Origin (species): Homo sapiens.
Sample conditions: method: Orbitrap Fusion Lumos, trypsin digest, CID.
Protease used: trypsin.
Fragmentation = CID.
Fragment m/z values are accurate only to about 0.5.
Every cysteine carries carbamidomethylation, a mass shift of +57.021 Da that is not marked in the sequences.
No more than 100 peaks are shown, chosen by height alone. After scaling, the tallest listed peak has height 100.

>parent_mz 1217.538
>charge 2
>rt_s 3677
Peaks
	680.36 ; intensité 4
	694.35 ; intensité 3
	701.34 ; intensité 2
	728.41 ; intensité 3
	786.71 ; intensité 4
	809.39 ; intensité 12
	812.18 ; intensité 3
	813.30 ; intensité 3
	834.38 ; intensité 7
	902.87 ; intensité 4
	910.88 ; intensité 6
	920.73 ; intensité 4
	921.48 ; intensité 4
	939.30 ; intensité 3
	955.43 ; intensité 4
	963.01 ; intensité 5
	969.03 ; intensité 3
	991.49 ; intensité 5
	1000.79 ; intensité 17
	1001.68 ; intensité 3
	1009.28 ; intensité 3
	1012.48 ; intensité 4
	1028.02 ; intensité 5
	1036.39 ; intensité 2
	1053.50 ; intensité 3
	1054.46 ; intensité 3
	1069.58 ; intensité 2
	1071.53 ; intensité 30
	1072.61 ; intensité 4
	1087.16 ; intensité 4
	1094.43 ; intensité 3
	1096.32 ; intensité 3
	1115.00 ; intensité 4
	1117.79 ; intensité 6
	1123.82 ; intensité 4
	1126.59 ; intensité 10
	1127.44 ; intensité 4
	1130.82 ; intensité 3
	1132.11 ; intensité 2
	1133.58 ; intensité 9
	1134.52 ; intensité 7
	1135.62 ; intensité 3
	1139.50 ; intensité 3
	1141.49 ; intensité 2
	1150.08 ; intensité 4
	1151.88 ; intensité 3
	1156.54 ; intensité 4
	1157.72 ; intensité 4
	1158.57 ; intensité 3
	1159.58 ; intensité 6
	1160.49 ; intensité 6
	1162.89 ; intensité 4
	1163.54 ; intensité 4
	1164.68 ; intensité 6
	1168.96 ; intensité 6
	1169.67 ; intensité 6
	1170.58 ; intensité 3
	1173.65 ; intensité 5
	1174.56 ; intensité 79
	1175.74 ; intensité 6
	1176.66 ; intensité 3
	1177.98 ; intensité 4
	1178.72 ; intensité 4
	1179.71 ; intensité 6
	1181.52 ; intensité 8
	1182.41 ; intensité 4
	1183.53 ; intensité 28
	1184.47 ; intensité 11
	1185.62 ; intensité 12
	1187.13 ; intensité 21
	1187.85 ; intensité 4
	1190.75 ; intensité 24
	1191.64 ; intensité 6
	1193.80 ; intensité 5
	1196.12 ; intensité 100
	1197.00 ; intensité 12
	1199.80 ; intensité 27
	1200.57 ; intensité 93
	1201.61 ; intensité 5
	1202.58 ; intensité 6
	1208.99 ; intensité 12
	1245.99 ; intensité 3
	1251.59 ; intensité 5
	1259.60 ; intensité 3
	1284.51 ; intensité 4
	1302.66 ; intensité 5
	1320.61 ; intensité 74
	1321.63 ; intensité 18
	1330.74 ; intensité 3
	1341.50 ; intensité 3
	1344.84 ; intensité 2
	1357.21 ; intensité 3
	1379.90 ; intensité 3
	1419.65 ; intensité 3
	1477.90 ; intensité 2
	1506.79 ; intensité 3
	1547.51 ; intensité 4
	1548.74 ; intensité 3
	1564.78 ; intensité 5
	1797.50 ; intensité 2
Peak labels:
694.35	y8
955.43	y11
1012.48	y12
1069.58	y13
1126.59	y14
1183.53	y15
1320.61	y16
1564.78	y18
1251.59	b11
1302.66	y16-H2O
1127.44	y14 iso1
1184.47	y15 iso1
1321.63	y16 iso1
Peptide call: STSSFSCLSR(+0.98)HGGGGGGFGGGGFGSR
Probability: 55%
Alternatives: none